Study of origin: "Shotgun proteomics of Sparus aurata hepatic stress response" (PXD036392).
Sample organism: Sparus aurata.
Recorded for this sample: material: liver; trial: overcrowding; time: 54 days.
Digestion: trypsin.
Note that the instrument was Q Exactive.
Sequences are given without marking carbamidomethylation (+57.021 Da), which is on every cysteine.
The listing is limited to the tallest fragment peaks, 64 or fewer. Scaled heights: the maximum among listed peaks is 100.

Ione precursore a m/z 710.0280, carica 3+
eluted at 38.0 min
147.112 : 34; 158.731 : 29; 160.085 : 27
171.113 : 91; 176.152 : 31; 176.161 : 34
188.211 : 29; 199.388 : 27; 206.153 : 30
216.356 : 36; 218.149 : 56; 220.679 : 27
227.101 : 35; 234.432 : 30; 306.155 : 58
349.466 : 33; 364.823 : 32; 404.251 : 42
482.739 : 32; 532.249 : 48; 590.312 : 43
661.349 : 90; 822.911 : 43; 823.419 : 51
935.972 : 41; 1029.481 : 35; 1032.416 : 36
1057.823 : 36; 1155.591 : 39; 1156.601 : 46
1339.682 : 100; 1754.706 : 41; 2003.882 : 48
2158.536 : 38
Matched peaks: 147.112 is y1+ +K, 218.149 is y2+ +A, 404.251 is y4+ +SV, 590.312 is y6+ +GE, 661.349 is y7+ +A, 1155.591 is y13+, 1339.682 is y15+ +PS, 822.911 is y18++ +PAH, 935.972 is y20++ +PE, 171.113 is b2+ +LG, 306.155 is int. PAH, 532.249 is int. PEPAH, 823.419 is y18++ M+1, 1156.601 is y13+ M+1
Top candidate: LGSPEPAHPSPGSGPVAGESVAK (90%)
Modified residues: none
Elemental formula: C92H146N26O32
Monoisotopic mass: 2127.0596 Da
Error: +1.2 ppm
Bonds covered: 10 of 22
Organism: Sparus aurata
Observed mass: 2127.062 Da
Order taken from the database: L1-G2, P4-E5, P6-H8, P9-S10, P11-V16, G18-E19, S20-V21